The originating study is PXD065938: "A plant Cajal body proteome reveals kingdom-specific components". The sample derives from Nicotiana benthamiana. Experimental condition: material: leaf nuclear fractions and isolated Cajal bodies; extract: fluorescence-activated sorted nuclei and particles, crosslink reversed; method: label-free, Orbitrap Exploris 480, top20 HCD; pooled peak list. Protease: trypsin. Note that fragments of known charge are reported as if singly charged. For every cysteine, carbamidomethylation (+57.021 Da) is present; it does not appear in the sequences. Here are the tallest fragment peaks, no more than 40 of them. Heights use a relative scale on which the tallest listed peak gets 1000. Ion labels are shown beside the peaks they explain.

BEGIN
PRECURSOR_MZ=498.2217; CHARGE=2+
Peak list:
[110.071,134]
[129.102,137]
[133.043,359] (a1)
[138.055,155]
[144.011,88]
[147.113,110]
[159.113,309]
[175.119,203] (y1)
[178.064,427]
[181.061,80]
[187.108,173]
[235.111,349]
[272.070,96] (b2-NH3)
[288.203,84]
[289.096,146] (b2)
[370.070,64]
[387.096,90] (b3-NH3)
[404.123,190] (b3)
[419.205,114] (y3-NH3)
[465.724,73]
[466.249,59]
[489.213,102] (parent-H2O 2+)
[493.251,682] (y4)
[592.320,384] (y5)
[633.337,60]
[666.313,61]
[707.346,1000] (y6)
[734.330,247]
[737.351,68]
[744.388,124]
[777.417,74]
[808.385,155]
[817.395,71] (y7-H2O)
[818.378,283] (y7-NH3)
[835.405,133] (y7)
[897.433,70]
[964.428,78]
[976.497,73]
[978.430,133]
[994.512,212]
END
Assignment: CQDVGNFR, firm
Formula: C40H62N14O14S
Calculated mass: 994.4291 Da
Mass error: -0.2 ppm
Intensity explained: 52%
Bonds covered: 5 of 7
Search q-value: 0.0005
Precursor neutral mass: 994.429 Da